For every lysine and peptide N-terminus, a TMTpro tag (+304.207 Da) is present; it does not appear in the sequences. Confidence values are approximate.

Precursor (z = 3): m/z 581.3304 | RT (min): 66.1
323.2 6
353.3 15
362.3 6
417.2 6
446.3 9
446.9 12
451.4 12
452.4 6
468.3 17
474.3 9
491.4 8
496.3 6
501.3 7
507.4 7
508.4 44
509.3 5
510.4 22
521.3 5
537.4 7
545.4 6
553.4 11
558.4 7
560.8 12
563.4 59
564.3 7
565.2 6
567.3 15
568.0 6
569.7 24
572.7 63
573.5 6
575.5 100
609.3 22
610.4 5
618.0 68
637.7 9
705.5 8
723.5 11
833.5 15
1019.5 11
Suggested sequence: SVLNDWNTGK (confidence 0.99)
Mods: only the fixed ones; Elemental formula: C65[13C]14H126N16[15N]4O23; Intensity explained: 59%; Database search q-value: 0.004; Protein match: Guanine nucleotide-binding protein-like 3 homolog (Ns1, Q8MT06); Species: Drosophila melanogaster; Neutral mass: 1740.969 Da; Order not shown by the fragments: S1-V2, N4-D5
Peak assignments: 362.3 is y4^2+ | 417.2 is b5^2+ | 446.3 is y5-H2O^2+ | 451.4 is y1 | 474.3 is b2-NH3 | 491.4 is b2 | 501.3 is b6-H2O^2+ | 508.4 is y2 | 509.3 is y2 M+1 | 510.4 is b6^2+ | 558.4 is b7-H2O^2+ | 560.8 is y7-H2O^2+ | 567.3 is b7^2+ | 569.7 is y7^2+ | 575.5 is parent-H2O^3+ | 618.0 is b8^2+ | 705.5 is y4-H2O | 723.5 is y4 | 833.5 is b5 | 1019.5 is b6

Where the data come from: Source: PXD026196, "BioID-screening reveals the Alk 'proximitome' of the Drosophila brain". The sample under study is from Drosophila melanogaster. The study maps proteins in proximity to the receptor tyrosine kinase Alk in the Drosophila larval brain by in vivo proximity labelling with BirA*, TurboID and miniTurbo fused to endogenous Alk via CRISPR/Cas9 knock-in. Biotinylated proteins were enriched on streptavidin and quantified by multiplexed TMTpro LC-MS/MS against control brains. Proteolysis was carried out with trypsin. Instrument: Orbitrap Fusion Lumos, CID. Low-resolution MS/MS; allow 0.5 m/z on fragment masses.